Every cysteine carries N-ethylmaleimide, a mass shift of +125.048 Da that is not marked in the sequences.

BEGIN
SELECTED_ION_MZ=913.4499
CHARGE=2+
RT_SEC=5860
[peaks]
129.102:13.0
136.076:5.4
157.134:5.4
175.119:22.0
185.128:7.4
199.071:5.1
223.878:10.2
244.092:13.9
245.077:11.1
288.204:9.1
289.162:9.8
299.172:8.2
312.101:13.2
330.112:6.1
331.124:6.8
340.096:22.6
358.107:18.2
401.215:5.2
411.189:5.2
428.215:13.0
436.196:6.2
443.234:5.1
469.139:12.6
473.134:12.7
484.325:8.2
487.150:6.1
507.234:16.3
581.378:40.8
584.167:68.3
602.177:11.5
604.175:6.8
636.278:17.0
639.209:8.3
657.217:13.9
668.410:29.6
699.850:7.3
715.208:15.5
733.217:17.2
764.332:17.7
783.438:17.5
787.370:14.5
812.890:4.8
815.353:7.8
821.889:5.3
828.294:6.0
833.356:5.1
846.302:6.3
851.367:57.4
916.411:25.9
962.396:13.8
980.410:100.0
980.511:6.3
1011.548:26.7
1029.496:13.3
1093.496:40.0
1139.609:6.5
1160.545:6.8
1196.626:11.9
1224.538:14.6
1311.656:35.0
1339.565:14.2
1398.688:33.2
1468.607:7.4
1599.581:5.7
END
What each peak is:
mz,ion
175.119,y(1)
288.204,y(2)
484.325,y(4)
581.378,y(5)
668.410,y(6)
783.438,y(7)
1011.548,y(9)
1139.609,y(10)
1196.626,y(11)
1311.656,y(12)
1398.688,y(13)
699.850,y(13)++
185.128,b(2)
299.172,b(3)
428.215,b(4)
815.353,b(8)
411.189,b(4)-NH3
157.134,a(2)
331.124,internal NES
Call: LANESN[Deamidated]GQVEDSPPVIR
Probability: 99%
Modified residues: deamidation on N6
Formula: C76H124N22O30
Explained intensity: 30%
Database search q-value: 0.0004
Protein match: Myosin heavy chain 95F (jar, Q01989)
Location: 1015-1031
Stretches of unproven order: L1-A2, V9-E10, P14-V15

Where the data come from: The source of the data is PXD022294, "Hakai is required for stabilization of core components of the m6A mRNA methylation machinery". Sampled organism(s): Drosophila melanogaster. Recorded for this sample: strain: S2R+; material: cells; genotype: control knockdown (lacZ dsRNA). Protease for the digest: trypsin. Instrument = Q Exactive Plus; fragmentation = HCD.